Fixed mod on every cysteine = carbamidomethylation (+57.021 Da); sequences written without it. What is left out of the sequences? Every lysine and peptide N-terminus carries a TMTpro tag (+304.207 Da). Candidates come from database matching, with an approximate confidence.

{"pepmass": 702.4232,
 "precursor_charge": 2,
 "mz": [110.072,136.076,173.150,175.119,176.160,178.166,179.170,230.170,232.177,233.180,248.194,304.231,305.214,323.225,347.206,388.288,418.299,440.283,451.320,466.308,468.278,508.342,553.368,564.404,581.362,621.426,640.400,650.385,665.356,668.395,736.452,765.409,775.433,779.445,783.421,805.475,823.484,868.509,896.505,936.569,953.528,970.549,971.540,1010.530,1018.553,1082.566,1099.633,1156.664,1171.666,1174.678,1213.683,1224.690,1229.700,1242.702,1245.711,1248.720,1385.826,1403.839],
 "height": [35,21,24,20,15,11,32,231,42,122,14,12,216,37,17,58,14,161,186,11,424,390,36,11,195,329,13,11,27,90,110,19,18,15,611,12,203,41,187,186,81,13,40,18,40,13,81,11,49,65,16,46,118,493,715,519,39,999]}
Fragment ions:
451.320	y1
508.342	y2
621.426	y3
736.452	y4
823.484	y5
936.569	y6
468.278	b1
581.362	b2
668.395	b3
783.421	b4
896.505	b5
953.528	b6
805.475	y5-H2O
650.385	b3-H2O
765.409	b4-H2O
440.283	a1
553.368	a2
640.400	a3
868.509	a5
1403.839	precursor
136.076	Imm-Y
305.214	tag ion
Top candidate: YLSDIGK
Assignment confidence: 99%
Competing matches: nothing close
Chemical formula: C52[13C]14H108N10[15N]4O18
Monoisotopic mass: 1402.8317 Da
Taxon: Python bivittatus
Measured neutral mass: 1402.832 Da
Order not shown by the fragments: none

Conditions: The sample was obtained from Python bivittatus. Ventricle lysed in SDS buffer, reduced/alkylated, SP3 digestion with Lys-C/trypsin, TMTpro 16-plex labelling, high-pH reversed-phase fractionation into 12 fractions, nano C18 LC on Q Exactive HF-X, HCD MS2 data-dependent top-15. The sample: material: heart ventricle tissue; mixed: pooled feeding timepoints (TMT multiplex). Protein digestion was performed with trypsin. The instrument in this experiment was Q Exactive HF-X. Note that fragments of known charge are reported as if singly charged.